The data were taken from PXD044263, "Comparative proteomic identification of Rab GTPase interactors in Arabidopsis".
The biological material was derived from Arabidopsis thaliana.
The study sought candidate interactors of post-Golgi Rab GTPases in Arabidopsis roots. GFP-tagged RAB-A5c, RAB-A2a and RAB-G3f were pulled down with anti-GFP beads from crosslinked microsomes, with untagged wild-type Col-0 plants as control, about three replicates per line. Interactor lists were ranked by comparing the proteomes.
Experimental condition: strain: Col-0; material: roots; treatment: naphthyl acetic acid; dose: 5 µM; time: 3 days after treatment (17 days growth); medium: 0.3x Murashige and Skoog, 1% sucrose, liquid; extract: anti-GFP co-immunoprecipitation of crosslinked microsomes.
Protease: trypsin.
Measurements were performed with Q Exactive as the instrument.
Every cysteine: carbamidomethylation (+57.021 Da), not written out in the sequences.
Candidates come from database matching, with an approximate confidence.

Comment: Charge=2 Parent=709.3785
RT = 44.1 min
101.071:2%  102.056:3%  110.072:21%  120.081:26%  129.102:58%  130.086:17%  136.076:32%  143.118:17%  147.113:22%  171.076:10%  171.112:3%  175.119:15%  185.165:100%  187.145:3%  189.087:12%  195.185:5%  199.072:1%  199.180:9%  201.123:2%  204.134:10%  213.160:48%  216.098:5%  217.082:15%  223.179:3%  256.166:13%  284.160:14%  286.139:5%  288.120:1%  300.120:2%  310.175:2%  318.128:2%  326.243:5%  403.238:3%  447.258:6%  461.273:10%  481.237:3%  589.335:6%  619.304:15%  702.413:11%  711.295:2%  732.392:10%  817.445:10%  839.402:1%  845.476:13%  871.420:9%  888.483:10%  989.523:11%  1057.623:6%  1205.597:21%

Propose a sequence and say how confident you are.
* LVSETADLQNSIK [99%]

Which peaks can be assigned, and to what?
y1 (147.11), y4 (461.27), y5 (589.34), y6 (702.41), y7 (817.45), y8 (888.48), y9 (989.52), y11 (1205.60), b2 (213.16), y1-H2O (129.10), y1-NH3 (130.09), a2 (185.17), int SE-CO (189.09), int SE-H2O (199.07), int SI (201.12), int SE (217.08), int TAD (288.12), int SET-H2O (300.12), int SET (318.13), imm. Q (101.07), imm. E (102.06)